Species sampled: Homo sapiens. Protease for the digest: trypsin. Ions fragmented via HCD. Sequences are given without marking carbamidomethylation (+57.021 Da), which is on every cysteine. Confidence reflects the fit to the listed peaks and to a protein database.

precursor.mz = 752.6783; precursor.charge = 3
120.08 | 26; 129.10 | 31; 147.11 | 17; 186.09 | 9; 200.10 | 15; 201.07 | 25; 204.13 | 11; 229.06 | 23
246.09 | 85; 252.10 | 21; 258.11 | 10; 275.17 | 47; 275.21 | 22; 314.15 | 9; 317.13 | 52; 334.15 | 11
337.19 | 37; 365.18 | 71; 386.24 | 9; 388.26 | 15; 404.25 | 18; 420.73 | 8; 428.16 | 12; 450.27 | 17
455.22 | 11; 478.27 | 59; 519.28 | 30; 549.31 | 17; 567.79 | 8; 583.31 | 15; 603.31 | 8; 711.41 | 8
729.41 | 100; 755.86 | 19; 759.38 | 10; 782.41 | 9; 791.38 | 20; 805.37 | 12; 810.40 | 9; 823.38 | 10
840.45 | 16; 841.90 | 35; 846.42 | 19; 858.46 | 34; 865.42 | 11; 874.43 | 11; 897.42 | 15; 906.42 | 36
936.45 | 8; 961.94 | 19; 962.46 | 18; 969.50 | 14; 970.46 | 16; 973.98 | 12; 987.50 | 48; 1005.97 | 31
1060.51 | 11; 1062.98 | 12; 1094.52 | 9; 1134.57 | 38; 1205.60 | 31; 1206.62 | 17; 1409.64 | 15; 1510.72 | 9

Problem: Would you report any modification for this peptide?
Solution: Yes; oxidation on M10.

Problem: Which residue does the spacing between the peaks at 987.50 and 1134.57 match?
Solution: Taking the difference yields 147.07, in agreement with phenylalanine (F), residue mass 147.07.

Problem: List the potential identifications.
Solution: MNAQETATGM(+15.99)AFEEPIDEKK - very high

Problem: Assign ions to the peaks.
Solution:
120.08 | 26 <Imm-F>; 129.10 | 31 <y1-H2O>; 147.11 | 17 <y1>; 186.09 | 9 <int NA>; 200.10 | 15 <int AQ>; 201.07 | 25 <none>; 204.13 | 11 <none>; 229.06 | 23 <b2-NH3>
246.09 | 85 <b2>; 252.10 | 21 <none>; 258.11 | 10 <int QE>; 275.17 | 47 <none>; 275.21 | 22 <y2>; 314.15 | 9 <int NAQ>; 317.13 | 52 <b3>; 334.15 | 11 <none>
337.19 | 37 <none>; 365.18 | 71 <none>; 386.24 | 9 <y3-H2O>; 388.26 | 15 <none>; 404.25 | 18 <y3>; 420.73 | 8 <y7-H2O²⁺>; 428.16 | 12 <b4-NH3>; 450.27 | 17 <none>
455.22 | 11 <int EPID>; 478.27 | 59 <none>; 519.28 | 30 <y4>; 549.31 | 17 <none>; 567.79 | 8 <y9²⁺>; 583.31 | 15 <int PIDEK>; 603.31 | 8 <y10²⁺>; 711.41 | 8 <y6-H2O>
729.41 | 100 <y6>; 755.86 | 19 <y13²⁺>; 759.38 | 10 <y14-CH4SO²⁺>; 782.41 | 9 <none>; 791.38 | 20 <y14²⁺>; 805.37 | 12 <none>; 810.40 | 9 <none>; 823.38 | 10 <none>
840.45 | 16 <y7-H2O>; 841.90 | 35 <y15²⁺>; 846.42 | 19 <none>; 858.46 | 34 <y7>; 865.42 | 11 <none>; 874.43 | 11 <y16-CH4SO²⁺>; 897.42 | 15 <y16-H2O²⁺>; 906.42 | 36 <y16²⁺>
936.45 | 8 <none>; 961.94 | 19 <y17-NH3²⁺>; 962.46 | 18 <none>; 969.50 | 14 <y8-H2O>; 970.46 | 16 <none>; 973.98 | 12 <none>; 987.50 | 48 <y8>; 1005.97 | 31 <y18²⁺>
1060.51 | 11 <none>; 1062.98 | 12 <none>; 1094.52 | 9 <none>; 1134.57 | 38 <y9>; 1205.60 | 31 <y10>; 1206.62 | 17 <none>; 1409.64 | 15 <none>; 1510.72 | 9 <y13>

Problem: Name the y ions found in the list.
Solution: y1, y2, y3, y4, y6, y7, y8, y9, y10, y13, y14, y15, y16 and y18.

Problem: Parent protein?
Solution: 17S U2 SnRNP complex component HTATSF1 (HTATSF1, O43719), residues 411 to 430.

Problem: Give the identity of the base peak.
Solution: m/z 729.41 = y6; the last 6 residues (PIDEKK), charge 1+.

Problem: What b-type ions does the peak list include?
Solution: b2 and b3.